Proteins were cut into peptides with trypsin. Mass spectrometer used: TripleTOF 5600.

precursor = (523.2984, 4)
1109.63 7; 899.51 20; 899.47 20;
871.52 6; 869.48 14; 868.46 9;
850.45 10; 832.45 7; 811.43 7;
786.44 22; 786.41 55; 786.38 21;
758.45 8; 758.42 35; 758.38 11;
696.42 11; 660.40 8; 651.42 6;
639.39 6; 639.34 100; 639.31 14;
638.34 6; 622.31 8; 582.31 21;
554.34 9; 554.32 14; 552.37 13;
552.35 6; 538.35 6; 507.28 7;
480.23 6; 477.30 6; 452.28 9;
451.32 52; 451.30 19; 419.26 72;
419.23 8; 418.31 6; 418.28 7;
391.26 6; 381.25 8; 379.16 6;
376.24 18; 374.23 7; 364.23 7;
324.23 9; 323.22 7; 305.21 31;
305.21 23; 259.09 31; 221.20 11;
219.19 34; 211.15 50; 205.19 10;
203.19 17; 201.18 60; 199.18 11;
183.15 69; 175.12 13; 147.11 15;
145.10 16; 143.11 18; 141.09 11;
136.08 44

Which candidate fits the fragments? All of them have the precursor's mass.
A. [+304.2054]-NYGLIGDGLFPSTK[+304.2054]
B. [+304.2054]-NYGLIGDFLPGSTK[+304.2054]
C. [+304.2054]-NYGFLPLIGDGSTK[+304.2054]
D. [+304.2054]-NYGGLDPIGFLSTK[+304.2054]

C = [+304.2054]-NYGFLPLIGDGSTK[+304.2054].

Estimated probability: 0.99
Ions assigned:
mz,ion
136.08,immonium Y
305.21,whole tag
381.25,internal PLIG
391.26,a(1)
419.26,b(1)
451.32,y(1)
552.37,y(2)
554.32,a(2)
582.31,b(2)
622.31,b(3)-NH3
639.34,b(3)
639.39,y(3)
696.42,y(4)
786.41,b(4)
811.43,y(5)
850.45,y(6)-H2O
868.46,y(6)
1109.63,b(7)